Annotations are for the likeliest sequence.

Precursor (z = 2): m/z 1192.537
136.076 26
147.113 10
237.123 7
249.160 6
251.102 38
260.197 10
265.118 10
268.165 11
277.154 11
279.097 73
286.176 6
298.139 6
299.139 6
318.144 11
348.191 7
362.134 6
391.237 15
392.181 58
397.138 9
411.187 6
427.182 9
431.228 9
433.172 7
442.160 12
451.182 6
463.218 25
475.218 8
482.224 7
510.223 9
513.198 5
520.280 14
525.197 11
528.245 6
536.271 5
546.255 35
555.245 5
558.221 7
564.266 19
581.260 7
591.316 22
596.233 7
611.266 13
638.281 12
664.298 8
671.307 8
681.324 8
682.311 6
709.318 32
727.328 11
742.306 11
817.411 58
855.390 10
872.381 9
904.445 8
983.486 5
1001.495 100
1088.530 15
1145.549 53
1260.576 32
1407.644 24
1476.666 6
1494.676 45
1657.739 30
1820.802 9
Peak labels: Y immonium = 136.076, y(1) = 147.113, internal TY-CO = 237.123, internal YL-CO = 249.160, a(2) = 251.102, y(2) = 260.197, internal TY = 265.118, internal LAT-H2O = 268.165, internal YL = 277.154, b(2) = 279.097, internal LAT = 286.176, internal PEA = 298.139, internal YLA = 348.191, y(3) = 391.237, b(3) = 392.181, internal PSPE = 411.187, internal PEAE = 427.182, b(4) = 463.218, internal PSPEA = 482.224, internal YSFD = 513.198, y(4) = 520.280, a(5) = 536.271, b(5)-H2O = 546.255, internal PEAEM = 558.221, b(5) = 564.266, y(5) = 591.316, internal PSPEAE = 611.266, internal PEAEML = 671.307, b(6)-H2O = 709.318, b(6) = 727.328, y(7) = 817.411, b(7)-H2O = 872.381, y(8) = 904.445, y(9)-H2O = 983.486, y(9) = 1001.495, y(10) = 1088.530, y(11) = 1145.549, y(12) = 1260.576, y(13) = 1407.644, y(14)-H2O = 1476.666, y(14) = 1494.676, y(15) = 1657.739, y(16) = 1820.802
Ranked matches:
- DYLATYYSFDGSPSPEAEMLK: 99%
Theoretical neutral mass: 2383.0566 Da
Share of listed intensity explained: 84%
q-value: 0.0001
Protein's organism: Homo sapiens
Observed mass: 2383.059 Da

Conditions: Species sampled: Homo sapiens. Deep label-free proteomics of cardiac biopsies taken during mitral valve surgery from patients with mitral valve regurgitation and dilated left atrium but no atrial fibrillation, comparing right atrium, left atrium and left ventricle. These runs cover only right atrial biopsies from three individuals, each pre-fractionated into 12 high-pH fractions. Enzymatic digestion was performed using trypsin. The instrument was Q Exactive, and the fragmentation method was HCD.